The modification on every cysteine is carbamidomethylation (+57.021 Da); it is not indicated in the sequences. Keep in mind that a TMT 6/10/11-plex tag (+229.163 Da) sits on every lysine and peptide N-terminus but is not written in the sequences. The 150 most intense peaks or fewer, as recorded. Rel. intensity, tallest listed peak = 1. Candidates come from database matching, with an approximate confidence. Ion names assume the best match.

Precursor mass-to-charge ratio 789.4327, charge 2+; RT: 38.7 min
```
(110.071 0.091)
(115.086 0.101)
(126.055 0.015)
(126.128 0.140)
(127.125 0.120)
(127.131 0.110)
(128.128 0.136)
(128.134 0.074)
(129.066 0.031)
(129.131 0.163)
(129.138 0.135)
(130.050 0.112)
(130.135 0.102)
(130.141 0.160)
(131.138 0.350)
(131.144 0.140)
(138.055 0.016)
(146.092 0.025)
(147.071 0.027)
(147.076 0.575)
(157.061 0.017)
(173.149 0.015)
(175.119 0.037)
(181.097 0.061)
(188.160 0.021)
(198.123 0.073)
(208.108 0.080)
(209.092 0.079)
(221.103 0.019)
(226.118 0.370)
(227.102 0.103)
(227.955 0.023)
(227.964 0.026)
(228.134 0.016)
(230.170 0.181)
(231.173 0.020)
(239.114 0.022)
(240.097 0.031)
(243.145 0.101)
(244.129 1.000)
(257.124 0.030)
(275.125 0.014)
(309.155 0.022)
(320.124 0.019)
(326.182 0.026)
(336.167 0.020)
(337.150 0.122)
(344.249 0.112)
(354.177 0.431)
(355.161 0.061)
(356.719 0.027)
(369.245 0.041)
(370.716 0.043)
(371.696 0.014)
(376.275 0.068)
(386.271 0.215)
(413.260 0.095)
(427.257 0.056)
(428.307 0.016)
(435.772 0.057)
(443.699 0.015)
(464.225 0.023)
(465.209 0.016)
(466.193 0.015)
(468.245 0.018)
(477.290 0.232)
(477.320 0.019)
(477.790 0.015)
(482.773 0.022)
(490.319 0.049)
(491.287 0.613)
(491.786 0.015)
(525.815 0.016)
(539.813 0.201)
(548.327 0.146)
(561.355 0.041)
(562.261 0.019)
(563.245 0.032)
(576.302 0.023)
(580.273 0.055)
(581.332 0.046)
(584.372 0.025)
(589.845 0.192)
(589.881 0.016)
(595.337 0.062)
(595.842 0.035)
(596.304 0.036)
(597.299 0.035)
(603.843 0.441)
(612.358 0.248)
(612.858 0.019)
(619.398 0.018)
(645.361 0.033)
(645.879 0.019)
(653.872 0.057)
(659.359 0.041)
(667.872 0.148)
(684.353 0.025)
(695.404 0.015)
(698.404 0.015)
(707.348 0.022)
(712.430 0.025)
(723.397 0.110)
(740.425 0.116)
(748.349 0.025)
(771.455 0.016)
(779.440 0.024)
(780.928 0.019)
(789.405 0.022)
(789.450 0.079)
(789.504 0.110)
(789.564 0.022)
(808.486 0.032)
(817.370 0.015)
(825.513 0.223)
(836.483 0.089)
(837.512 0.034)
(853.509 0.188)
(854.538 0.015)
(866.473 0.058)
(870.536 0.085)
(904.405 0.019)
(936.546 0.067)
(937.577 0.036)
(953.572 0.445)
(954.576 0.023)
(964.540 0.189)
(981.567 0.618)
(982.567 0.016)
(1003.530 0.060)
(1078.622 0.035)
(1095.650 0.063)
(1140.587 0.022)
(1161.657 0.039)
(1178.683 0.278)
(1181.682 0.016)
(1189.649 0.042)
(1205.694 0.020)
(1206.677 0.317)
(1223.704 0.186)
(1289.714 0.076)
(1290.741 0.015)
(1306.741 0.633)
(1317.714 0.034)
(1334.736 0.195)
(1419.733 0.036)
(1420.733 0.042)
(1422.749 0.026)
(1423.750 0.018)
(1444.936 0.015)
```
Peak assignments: 147.08: y1 +Q | 244.13: y2 +P | 597.30: y5 +PQQ | 386.27: b1 +R | 740.43: b4 +PEQ | 853.51: b5 +L | 427.26: b5++ | 981.57: b6 +Q | 491.29: b6++ | 1078.62: b7 +P | 539.81: b7++ | 1206.68: b8 +Q | 603.84: b8++ | 1334.74: b9 +Q | 667.87: b9++ | 129.07: y1-H2O | 226.12: y2-H2O | 227.10: y2-NH3 | 354.18: y3-H2O | 355.16: y3-NH3 | 580.27: y5-NH3 | 595.34: b3-NH3 | 723.40: b4-NH3 | 836.48: b5-NH3 | 964.54: b6-NH3 | 482.77: b6-NH3++ | 1189.65: b8-NH3 | 1317.71: b9-NH3 | 659.36: b9-NH3++ | 584.37: a3 | 712.43: a4 | 825.51: a5 | 953.57: a6 | 1178.68: a8 | 1306.74: a9 | 257.12: internal-QQ | 468.25: internal-PEQL | 596.30: internal-PEQLQ | 230.17: intact tag | 126.13: tag reporter | 127.13: tag reporter | 127.13: tag reporter | 128.13: tag reporter | 128.13: tag reporter | 129.13: tag reporter | 129.14: tag reporter | 130.14: tag reporter | 130.14: tag reporter | 131.14: tag reporter | 131.14: tag reporter | 231.17: intact tag isotope | 491.79: b6++ isotope | 954.58: a6 isotope | 982.57: b6 isotope
Possible peptides: {"RPEQLQPQQPQ": 0.99}
Mods: only the fixed ones; Chemical formula: C65[13C]4H113N20[15N]O21; Error: -1.0 ppm; Cleavages seen: 8 of 10; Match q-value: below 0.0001; From protein: Piezo-type mechanosensitive ion channel component (Piezo, M9MSG8); Organism: Drosophila melanogaster; Precursor neutral mass: 1576.851 Da; Order not shown by the fragments: P2-Q4

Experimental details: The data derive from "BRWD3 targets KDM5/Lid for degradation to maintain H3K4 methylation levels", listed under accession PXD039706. Sample origin: Drosophila melanogaster. The sample: material: embryos; time: 18-24 h after egg laying; extract: anti-HA immunoprecipitation; mixed conditions: BRWD3-HA IP and Oregon-R control IP, 3 replicates each. Proteins were proteolysed with trypsin. How were the spectra acquired? On Orbitrap Fusion, using HCD.